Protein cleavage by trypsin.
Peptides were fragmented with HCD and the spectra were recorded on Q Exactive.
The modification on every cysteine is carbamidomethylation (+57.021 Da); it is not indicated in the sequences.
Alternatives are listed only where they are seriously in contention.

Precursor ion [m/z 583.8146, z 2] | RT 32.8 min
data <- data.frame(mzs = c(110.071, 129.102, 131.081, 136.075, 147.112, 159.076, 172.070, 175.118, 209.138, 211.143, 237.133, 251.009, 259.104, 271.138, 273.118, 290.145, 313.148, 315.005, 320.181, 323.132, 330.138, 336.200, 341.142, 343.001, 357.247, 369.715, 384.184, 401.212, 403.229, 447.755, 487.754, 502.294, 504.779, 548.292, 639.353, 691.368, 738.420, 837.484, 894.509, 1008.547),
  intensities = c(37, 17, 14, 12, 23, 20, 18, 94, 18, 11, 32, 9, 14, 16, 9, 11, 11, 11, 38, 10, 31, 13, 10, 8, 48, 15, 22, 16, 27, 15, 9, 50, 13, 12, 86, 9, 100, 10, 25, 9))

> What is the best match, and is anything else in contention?
#1 ASNGVVHVIDR | 99%

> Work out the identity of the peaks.
imm H = 110.071, a2 = 131.081, b2 = 159.076, internal-NG = 172.070, y1 = 175.118, internal-VH-CO = 209.138, internal-VH = 237.133, internal-SNG = 259.104, internal-NGV = 271.138, b3 = 273.118, y2 = 290.145, y5++ = 320.181, b4 = 330.138, internal-VVH = 336.200, y6++ = 369.715, y3 = 403.229, y8++ = 447.755, b10-H2O++ = 487.754, y4 = 502.294, y9++ = 504.779, y10++ = 548.292, y5 = 639.353, y6 = 738.420, y7 = 837.484, y8 = 894.509, y9 = 1008.547